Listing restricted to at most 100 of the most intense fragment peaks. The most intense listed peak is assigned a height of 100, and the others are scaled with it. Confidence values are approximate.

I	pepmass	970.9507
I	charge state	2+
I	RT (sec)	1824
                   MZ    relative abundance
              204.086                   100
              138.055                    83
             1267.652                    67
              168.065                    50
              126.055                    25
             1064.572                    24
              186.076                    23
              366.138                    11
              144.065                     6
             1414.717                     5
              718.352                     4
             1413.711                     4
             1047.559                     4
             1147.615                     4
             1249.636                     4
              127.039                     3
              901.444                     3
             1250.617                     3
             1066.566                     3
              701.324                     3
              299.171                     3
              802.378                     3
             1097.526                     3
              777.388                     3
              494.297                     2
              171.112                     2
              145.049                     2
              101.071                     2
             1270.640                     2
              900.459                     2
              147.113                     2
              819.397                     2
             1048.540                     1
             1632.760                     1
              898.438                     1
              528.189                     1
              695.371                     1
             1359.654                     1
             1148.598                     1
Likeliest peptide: VAQASN[+876.3223]FTVK 0.90
Chemical formula: C81H133N15O39; Intensity explained: 87%; Cleavages seen: 7 of 9; Source protein: LD29322p (Dmel\CG8507, Q9VH64); Residues: 294-303; Species: Drosophila melanogaster
Fragment matches:
204.09 → oxonium HexNAc
138.06 → oxonium HexNAc fragment
1267.65 → Y1+
168.07 → oxonium HexNAc-2H2O
1064.57 → Y0+
186.08 → oxonium HexNAc-H2O
366.14 → oxonium HexHexNAc
144.07 → oxonium HexNAc fragment
1414.72 → Y1+Fuc+ iso1
718.35 → b(7)+
1413.71 → Y1+Fuc+
901.44 → b(9)-NH3+
701.32 → b(7)-NH3+
299.17 → b(3)+
802.38 → b(8)-NH3+
494.30 → y(4)+
171.11 → b(2)+
101.07 → imm(Q)
900.46 → b(9)-H2O+
147.11 → y(1)+
819.40 → b(8)+
528.19 → oxonium Hex2HexNAc
695.37 → y(6)+

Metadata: Source organism: Drosophila melanogaster. Digestion: trypsin. Which instrument and fragmentation? Q Exactive and HCD.